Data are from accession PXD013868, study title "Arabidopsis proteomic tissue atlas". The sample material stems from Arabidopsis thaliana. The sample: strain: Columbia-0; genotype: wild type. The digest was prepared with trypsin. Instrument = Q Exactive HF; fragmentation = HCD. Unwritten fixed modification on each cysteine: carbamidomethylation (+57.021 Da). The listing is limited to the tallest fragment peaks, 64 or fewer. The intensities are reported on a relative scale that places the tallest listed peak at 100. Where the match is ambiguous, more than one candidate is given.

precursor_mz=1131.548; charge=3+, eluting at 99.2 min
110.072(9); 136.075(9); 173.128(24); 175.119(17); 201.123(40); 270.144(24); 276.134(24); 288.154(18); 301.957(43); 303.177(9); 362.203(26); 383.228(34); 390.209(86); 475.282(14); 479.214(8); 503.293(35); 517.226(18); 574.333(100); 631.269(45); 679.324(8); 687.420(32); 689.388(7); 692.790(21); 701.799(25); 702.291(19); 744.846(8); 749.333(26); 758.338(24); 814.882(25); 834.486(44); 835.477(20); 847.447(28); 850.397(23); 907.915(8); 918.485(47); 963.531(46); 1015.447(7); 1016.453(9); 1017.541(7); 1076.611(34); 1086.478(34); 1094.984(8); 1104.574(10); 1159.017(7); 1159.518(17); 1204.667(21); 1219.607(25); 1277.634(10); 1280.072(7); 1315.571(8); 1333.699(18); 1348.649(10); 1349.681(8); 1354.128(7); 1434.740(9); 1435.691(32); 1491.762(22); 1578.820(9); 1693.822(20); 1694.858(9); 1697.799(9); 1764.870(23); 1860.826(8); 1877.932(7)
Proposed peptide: HGNAHNPTWAGGDSILADSGTEQLEFIALSQR
Certainty: 0.99
Next best: n/a
Bonds covered: 23 of 31
Peak identities:
110.072	imm. H
173.128	internal SI-CO
175.119	y1
201.123	internal SI
303.177	y2
390.209	y3
503.293	y4
517.226	b5
574.333	y5
631.269	b6
687.420	y6
692.790	b14-H2O++
701.799	b14++
749.333	b15-H2O++
758.338	b15++
814.882	b16++
834.486	y7
850.397	b17++
907.915	b18++
963.531	y8
1015.447	b9
1016.453	b9 isotope
1076.611	y9
1086.478	b10
1094.984	b22++
1159.017	b23++
1159.518	b23++ isotope
1204.667	y10
1280.072	b25++
1315.571	b13
1333.699	y11
1434.740	y12
1491.762	y13
1578.820	y14
1693.822	y15
1764.870	y16
1877.932	y17